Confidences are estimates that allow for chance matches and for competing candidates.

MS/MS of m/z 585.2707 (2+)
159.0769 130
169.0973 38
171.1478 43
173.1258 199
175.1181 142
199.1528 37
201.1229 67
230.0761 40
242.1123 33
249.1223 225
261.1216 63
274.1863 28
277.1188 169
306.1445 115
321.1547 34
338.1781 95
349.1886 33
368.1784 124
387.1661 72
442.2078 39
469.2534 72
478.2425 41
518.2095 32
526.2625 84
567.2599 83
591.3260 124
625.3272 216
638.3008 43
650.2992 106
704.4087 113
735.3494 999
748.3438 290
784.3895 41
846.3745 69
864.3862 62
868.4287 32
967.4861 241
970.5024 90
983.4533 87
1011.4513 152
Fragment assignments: y3 +MAK at 349.1886 | y5 +SM at 567.2599 | y6 +A at 638.3008 | y7 +P at 735.3494 | y7^2 at 368.1784 | y8 +E at 864.3862 | y9 +F at 1011.4513 | b2 +SA at 159.0769 | b3 +F at 306.1445 | y2-NH3 at 201.1229 | y8-H2O at 846.3745 | int. PASM at 387.1661 | int. PASMM at 518.2095
Interpretation: SAFEPASMMAK (confidence 99%)
Molecular formula: C50H80N12O16S2
Intensity explained: 42%
Bonds covered: 6 of 10
Neutral mass: 1168.527 Da
Specificity: one end was not made by the enzyme
Order not shown by the fragments: S1-A2, S7-M8, M9-K11

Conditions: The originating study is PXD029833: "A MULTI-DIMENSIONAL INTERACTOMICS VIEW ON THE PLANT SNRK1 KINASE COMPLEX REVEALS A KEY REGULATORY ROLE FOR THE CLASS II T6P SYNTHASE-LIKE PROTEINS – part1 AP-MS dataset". This one is from Arabidopsis thaliana. enzyme=trypsin.